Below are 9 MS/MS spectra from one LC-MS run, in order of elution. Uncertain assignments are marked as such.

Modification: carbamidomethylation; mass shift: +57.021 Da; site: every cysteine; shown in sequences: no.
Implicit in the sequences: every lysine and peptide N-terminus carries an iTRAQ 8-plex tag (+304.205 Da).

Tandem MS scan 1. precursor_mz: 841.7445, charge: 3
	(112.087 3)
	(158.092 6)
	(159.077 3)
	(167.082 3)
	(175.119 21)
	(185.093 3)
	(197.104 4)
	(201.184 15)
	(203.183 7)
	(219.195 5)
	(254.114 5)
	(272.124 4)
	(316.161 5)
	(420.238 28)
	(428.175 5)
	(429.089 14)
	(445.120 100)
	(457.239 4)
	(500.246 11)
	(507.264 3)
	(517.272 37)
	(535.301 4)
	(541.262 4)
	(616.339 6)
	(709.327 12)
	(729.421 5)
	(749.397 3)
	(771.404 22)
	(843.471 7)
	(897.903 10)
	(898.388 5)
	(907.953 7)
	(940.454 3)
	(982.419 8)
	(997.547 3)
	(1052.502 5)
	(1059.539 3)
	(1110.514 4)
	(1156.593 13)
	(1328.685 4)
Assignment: DSSDSADGRATPSENLVPSSAR (confidence 99%)
Fragment ions:
112.087: imm R-NH3
158.092: y(1)-NH3+
159.077: int SA
167.082: int PS-H2O
175.119: y(1)+
185.093: int PS
254.114: int PSS-H2O
272.124: int PSS
316.161: y(3)-NH3+
420.238: b(1)+
428.175: int PSEN
500.246: y(5)-NH3+
507.264: b(2)+
517.272: y(5)+
541.262: int PSENL
616.339: y(6)+
709.327: b(4)+
729.421: y(7)+
771.404: y(15)++
843.471: y(8)+
897.903: b(15)++
907.953: y(18)++
982.419: b(7)+
1052.502: b(18)++
1059.539: y(10)+
1156.593: y(11)+
1328.685: y(13)+

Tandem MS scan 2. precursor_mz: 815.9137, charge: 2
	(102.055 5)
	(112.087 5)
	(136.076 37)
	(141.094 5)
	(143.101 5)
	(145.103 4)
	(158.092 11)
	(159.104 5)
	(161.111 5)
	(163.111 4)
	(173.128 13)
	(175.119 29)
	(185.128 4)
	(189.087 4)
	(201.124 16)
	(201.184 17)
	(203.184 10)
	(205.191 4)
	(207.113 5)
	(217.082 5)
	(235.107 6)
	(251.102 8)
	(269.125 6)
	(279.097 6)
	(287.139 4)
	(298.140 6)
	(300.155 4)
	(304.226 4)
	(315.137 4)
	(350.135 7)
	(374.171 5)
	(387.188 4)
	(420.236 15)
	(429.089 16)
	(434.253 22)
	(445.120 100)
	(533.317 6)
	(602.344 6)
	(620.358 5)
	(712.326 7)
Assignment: EVSLADYASSER (confidence 90%)
Fragment ions:
102.055: imm E
112.087: imm R-NH3
136.076: imm Y
158.092: y(1)-NH3+
175.119: y(1)+
287.139: y(2)-NH3+
300.155: int LAD
350.135: int ADY
374.171: y(3)-NH3+
387.188: int SLAD
434.253: b(1)+
533.317: b(2)+
602.344: b(3)-H2O+
620.358: b(3)+
712.326: y(6)+

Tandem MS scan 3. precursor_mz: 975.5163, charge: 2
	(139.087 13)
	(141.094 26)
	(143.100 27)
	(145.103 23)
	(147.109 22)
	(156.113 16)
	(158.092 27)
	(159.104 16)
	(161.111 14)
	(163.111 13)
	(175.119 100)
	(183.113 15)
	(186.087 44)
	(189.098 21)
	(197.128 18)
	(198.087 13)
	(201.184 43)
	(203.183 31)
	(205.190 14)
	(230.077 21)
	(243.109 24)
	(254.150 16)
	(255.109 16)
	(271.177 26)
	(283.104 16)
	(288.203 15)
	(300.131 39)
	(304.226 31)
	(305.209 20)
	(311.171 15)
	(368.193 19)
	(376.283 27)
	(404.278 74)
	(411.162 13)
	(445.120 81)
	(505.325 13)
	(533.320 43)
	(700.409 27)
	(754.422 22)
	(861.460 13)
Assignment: VEVDGGIM(+15.99)EGGGQILR (confidence 90%)
Fragment ions:
158.092: y(1)-NH3+
175.119: y(1)+
230.077: int DGG
243.109: int GGQ
271.177: y(2)-NH3+
288.203: y(2)+
300.131: int GGGQ
305.209: cleaved tag
376.283: a(1)+
404.278: b(1)+
505.325: a(2)+
533.320: b(2)+
700.409: y(7)+
861.460: b(6)+

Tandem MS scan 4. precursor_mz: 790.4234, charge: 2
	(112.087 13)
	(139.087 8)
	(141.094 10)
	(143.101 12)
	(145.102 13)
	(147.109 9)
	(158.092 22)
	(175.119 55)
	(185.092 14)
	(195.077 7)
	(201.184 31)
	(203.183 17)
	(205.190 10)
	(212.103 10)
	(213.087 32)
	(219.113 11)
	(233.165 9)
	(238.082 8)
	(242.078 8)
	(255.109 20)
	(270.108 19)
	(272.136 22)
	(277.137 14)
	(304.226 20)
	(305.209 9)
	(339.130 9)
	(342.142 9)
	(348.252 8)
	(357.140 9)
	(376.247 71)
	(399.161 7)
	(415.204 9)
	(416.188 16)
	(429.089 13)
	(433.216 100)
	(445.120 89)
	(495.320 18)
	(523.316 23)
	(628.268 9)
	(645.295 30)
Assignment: AFILADPDGSNR (confidence 99%)
Fragment ions:
112.087: imm R-NH3
158.092: y(1)-NH3+
175.119: y(1)+
185.092: int DP-CO
213.087: int DP
270.108: int PDG
272.136: y(2)-NH3+
305.209: cleaved tag
348.252: a(1)+
357.140: int PDGS
376.247: b(1)+
415.204: y(4)-H2O+
416.188: y(8)++
433.216: y(4)+
495.320: a(2)+
523.316: b(2)+
628.268: y(6)-NH3+
645.295: y(6)+

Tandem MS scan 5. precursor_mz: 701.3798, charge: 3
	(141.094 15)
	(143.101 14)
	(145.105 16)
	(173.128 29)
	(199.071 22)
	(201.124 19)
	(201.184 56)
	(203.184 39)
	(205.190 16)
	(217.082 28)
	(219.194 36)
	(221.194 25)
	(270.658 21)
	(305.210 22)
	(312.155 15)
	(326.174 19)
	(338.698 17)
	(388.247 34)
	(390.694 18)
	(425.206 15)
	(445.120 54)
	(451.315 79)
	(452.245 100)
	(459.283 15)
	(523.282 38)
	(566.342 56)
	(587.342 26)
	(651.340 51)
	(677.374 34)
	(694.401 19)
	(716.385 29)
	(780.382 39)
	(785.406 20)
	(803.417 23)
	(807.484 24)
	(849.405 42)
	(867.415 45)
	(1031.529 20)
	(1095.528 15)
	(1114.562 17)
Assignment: M(+15.99)AQESLDTVLQDK (confidence 99%)
Fragment ions:
173.128: int SL-CO
199.071: int ES-H2O
201.124: int SL
217.082: int ES
305.210: cleaved tag
338.698: y(3)-H2O++
451.315: y(1)+
452.245: b(1)+
459.283: b(2)-CH4SO+
523.282: b(2)+
566.342: y(2)+
587.342: b(3)-CH4SO+
651.340: b(3)+
677.374: y(3)-NH3+
694.401: y(3)+
716.385: b(4)-CH4SO+
780.382: b(4)+
803.417: b(5)-CH4SO+
807.484: y(4)+
849.405: b(5)-H2O+
867.415: b(5)+
1031.529: b(7)-CH4SO+
1095.528: b(7)+

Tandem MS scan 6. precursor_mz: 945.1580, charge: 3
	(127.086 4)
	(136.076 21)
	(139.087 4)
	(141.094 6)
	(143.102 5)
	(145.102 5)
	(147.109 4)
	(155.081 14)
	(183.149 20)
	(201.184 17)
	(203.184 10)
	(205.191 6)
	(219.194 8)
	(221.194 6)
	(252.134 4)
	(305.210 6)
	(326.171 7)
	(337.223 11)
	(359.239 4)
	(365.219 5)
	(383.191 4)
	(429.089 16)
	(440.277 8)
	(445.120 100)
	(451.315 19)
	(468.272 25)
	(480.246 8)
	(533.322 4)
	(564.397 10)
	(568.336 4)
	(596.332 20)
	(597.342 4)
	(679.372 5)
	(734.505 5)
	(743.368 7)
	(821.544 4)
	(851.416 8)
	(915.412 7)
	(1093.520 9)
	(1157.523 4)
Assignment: YQM(+15.99)GDQNVYPGPIDNSGLLK (confidence 90%)
Fragment ions:
136.076: imm Y
252.134: int PGP
305.210: cleaved tag
326.171: int PID
359.239: y(4)-NH3++
365.219: int PGPI
383.191: int GPID
440.277: a(1)+
451.315: y(1)+
468.272: b(1)+
480.246: int PGPID
564.397: y(2)+
568.336: a(2)+
596.332: b(2)+
597.342: b(2)+ M+1
679.372: b(3)-CH4SO+
734.505: y(4)+
743.368: b(3)+
821.544: y(5)+
851.416: b(5)-CH4SO+
915.412: b(5)+
1093.520: b(7)-CH4SO+
1157.523: b(7)+

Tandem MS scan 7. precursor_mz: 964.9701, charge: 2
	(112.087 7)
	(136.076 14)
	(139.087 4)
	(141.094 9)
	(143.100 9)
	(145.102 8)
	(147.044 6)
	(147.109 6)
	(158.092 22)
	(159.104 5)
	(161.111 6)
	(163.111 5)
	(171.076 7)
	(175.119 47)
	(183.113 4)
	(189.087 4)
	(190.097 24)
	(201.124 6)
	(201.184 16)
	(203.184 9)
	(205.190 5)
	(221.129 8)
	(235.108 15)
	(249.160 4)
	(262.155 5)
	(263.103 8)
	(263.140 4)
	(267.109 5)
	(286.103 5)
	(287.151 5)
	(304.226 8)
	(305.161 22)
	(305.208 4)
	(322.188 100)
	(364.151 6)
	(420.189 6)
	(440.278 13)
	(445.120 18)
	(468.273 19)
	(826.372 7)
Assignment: YLGGSM(+15.99)DLSTFDFR (confidence 60%) or something else (confidence 40%)
Fragment ions:
112.087: imm R-NH3
136.076: imm Y
158.092: y(1)-NH3+
171.076: int ST-H2O
175.119: y(1)+
183.113: int LS-H2O
189.087: int ST
201.124: int LS
235.108: int FD-CO
263.103: int FD
305.161: y(2)-NH3+
305.208: cleaved tag
322.188: y(2)+
364.151: int TFD
420.189: y(3)-NH3+
440.278: a(1)+
468.273: b(1)+

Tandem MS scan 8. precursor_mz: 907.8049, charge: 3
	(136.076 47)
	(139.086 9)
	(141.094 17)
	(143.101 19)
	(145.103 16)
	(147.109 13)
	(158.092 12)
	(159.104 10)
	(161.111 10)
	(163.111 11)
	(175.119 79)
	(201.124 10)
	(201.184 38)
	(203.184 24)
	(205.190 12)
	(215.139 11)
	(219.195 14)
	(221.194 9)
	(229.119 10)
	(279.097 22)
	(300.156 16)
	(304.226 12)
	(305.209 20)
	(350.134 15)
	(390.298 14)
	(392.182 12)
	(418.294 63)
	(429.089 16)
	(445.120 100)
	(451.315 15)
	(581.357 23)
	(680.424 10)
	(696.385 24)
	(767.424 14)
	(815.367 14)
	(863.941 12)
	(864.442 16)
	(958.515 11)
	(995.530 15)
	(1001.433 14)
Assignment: IYDALDITLIERGESFYQDR (confidence 90%)
Fragment ions:
136.076: imm Y
158.092: y(1)-NH3+
175.119: y(1)+
300.156: int DAL
305.209: cleaved tag
350.134: int YDA
390.298: a(1)+
418.294: b(1)+
581.357: b(2)+
696.385: b(3)+
767.424: b(4)+
815.367: y(6)+
863.941: y(14)++
864.442: y(14)++ M+1
995.530: b(6)+
1001.433: y(8)+

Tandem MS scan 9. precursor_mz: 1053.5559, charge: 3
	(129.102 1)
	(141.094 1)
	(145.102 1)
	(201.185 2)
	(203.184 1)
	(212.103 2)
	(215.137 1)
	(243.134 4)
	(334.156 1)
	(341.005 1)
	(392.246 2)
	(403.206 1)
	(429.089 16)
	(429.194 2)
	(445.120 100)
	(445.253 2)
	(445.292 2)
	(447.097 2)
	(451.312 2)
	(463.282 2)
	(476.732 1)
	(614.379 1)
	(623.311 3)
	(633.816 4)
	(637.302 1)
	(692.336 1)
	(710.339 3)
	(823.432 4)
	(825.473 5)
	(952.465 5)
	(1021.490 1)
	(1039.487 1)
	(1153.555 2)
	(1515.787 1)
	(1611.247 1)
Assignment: SACSLESNLEGLAGVLEADLPNYK (confidence 90%)
Fragment ions:
392.246: b(1)+
451.312: y(1)+
463.282: b(2)+
614.379: y(2)+
623.311: b(3)+
692.336: b(4)-H2O+
710.339: b(4)+
823.432: b(5)+
825.473: y(4)+
952.465: b(6)+
1021.490: b(7)-H2O+
1039.487: b(7)+
1153.555: b(8)+

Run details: Organism(s): Rattus rattus. Recorded for this sample: material: INS-1E insulinoma cells; strain: INS-1E. Enzyme: trypsin. Instrument: LTQ Orbitrap Velos; fragmentation: HCD.